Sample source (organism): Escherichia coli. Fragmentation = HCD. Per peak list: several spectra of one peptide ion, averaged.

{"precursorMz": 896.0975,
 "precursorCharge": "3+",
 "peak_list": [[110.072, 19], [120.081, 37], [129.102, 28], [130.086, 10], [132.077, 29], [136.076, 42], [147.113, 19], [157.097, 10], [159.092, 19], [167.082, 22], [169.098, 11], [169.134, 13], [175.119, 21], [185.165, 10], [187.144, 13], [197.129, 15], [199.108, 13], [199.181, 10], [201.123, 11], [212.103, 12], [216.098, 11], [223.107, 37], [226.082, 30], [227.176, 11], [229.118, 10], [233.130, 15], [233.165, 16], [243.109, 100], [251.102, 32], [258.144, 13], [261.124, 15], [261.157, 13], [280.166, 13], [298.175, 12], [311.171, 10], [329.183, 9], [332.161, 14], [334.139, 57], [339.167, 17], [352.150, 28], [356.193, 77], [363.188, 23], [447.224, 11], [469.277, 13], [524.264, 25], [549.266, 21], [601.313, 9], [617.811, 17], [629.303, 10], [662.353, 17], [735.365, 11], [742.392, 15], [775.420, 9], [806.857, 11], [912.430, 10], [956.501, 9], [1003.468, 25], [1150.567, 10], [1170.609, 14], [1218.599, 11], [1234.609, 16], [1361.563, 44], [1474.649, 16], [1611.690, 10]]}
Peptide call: FLN(deam)TLYTMGPSPEPNM(ox)TILWSEK, probable
Elemental formula: C122H184N26O38S2; Monoisotopic mass: 2685.2706 Da; Bonds covered: 7 of 22; From protein: Formate acetyltransferase 1 (pflB, P09373); Location: 357-379; Organism: Escherichia coli
Peak annotations:
mz,ion
120.081,immonium F
129.102,y1-H2O
130.086,y1-NH3
136.076,immonium Y
147.113,y1
159.092,immonium W
233.165,a2
258.144,y2-H2O
261.157,b2
339.167,internal GPSP
363.188,y3
549.266,y4
617.811,y10^2+
662.353,y5
735.365,b6-H2O
775.420,y6
1170.609,y10-CH4SO
1234.609,y10